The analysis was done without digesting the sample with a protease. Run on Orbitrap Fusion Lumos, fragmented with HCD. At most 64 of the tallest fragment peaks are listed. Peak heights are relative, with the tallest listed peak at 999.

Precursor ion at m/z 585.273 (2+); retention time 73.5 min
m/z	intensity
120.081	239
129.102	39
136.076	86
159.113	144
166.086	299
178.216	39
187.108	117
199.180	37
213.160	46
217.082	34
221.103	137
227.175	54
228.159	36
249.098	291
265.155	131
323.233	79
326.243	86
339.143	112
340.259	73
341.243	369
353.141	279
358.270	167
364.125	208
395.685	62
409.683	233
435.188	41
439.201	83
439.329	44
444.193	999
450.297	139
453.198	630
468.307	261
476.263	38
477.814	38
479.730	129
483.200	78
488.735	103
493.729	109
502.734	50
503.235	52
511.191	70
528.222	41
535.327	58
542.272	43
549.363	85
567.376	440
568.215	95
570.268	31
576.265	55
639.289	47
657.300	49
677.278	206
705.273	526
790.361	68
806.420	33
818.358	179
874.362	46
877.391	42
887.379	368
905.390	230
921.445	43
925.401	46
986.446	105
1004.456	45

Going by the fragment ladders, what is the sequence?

Neutral precursor mass: 1168.531 Da, from m/z 585.273 at charge 2+.

y series from the C-terminal end, starting value H2O + H+ (19.018):
y1 166.086: +147.068 = F
y2 265.155: +99.069 = V
y(n) 806.420: +541.265 = a gap, not read here
y(n) 921.445: +115.025 = D
Last y -> MH+ (whole peptide): 248.09 = a gap that fits M(+15.99) + T (order open)

With a proton (1.007) as the starting point, the b ladder from the N-terminus reads:
b2 249.098: +248.091 = a gap that fits M(+15.99) + T (order open)
b3 364.125: +115.027 = D
b4 511.191: +147.066 = F
b5 568.215: +57.024 = G
b6 705.273: +137.058 = H
b7 818.358: +113.085 = L/I
b8 905.390: +87.032 = S
b9 1004.456: +99.066 = V
Between the last b ion and the whole peptide (MH+ - H2O): 147.07 = F

Putting the steps together: [248.091]DFGHLSVF. This is not a full sequence. Read L as L or I.

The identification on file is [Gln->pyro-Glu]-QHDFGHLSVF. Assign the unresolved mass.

248.091: [Gln->pyro-Glu]-QH, 248.091 by calculation
Peptide mass: 1168.530 Da (calculated).

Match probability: 0.99
Identified fragments: 120.08: imm F, 159.11: internal SV-CO, 166.09: y_1+, 187.11: internal SV, 221.10: a_2+, 249.10: b_2+, 265.16: y_2+, 353.14: b_6++, 364.13: b_3+, 409.68: b_7++, 444.19: b_8-H2O++, 453.20: b_8++, 483.20: a_4+, 493.73: b_9-H2O++, 502.73: b_9++, 503.24: b_9++ isotope, 511.19: b_4+, 568.22: b_5+, 576.27: precursor-H2O++, 677.28: a_6+, 705.27: b_6+, 790.36: a_7+, 806.42: y_7+, 818.36: b_7+, 877.39: a_8+, 887.38: b_8-H2O+, 905.39: b_8+, 921.45: y_8+, 986.45: b_9-H2O+, 1004.46: b_9+